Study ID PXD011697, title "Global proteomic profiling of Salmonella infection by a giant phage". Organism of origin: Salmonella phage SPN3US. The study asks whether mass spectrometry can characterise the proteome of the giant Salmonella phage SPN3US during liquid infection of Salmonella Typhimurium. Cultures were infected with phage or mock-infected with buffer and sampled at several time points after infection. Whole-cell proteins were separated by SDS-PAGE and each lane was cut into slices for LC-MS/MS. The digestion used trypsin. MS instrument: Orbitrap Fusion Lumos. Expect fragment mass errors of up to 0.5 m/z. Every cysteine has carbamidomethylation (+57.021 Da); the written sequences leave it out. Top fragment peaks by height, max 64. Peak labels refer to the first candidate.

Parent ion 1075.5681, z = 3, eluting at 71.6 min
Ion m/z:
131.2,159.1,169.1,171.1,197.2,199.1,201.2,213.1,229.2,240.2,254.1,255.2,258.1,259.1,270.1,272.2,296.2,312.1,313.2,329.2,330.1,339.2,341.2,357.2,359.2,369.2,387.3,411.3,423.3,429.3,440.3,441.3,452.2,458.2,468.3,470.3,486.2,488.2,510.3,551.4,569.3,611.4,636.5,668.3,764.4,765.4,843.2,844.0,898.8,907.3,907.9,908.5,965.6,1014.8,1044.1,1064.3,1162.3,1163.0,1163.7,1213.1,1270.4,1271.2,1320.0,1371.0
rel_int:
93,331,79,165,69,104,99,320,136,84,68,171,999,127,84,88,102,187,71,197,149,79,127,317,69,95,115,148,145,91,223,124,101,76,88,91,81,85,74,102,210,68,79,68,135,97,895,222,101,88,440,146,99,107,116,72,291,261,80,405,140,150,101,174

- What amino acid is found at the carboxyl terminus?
  R, that is, arginine.

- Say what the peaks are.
  272.2 → y2 +PR
440.3 → y4 +PA
270.1 → y5(2+) +V
636.5 → y6 +P
764.4 → y7 +Q
843.2 → y15(2+)
907.9 → y16(2+) +E
1014.8 → y18(2+) +VD
1064.3 → y19(2+) +V
1162.3 → y21(2+) +PV
1213.1 → y22(2+) +T
1270.4 → y23(2+) +D
1320.0 → y24(2+) +V
159.1 → b2 +SA
258.1 → b3 +V
357.2 → b4 +V
486.2 → b5 +E
254.1 → y2-18
255.2 → y2-17
423.3 → y4-17
240.2 → b3-18
339.2 → b4-18
468.3 → b5-18
569.3 → b6-18
131.2 → a2
329.2 → a4
458.2 → a5

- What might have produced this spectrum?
  SAVVETVDTPVVVDEPRPVENVEQPVPAPR (0.99)